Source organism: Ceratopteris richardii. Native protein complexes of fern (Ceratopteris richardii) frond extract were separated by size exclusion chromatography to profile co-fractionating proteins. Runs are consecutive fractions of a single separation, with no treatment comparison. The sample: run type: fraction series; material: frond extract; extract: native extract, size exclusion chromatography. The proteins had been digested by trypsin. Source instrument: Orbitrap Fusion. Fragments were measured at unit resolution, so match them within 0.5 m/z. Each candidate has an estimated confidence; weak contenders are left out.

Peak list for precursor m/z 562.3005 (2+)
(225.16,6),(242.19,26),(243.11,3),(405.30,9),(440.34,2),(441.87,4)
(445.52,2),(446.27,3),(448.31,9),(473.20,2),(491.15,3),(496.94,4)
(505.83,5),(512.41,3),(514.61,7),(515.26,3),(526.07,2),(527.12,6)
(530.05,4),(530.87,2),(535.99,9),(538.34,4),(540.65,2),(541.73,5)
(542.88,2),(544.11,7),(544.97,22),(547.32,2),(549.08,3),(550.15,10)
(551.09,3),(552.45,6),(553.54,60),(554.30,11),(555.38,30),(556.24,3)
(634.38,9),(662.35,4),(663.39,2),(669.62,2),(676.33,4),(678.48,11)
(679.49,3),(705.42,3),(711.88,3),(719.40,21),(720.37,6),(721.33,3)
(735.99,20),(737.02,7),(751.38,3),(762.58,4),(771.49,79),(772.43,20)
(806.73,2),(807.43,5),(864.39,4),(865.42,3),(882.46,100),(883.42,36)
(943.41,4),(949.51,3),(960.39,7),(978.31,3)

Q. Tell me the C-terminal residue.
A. Arginine, written R.

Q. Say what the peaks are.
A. y3 at 448.31; y5 at 662.35; y6 at 719.40; y7 at 882.46; y8^2 at 505.83; b2 at 242.19; b3 at 405.30; b6 at 676.33; b8 at 949.51; y7-H2O at 864.39; b2-NH3 at 225.16; precursor-H2O^2 at 553.54; y6+i at 720.37; y7+i at 883.42

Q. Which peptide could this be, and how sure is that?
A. LQYGTLC[Carbamidomethyl]IR, very strong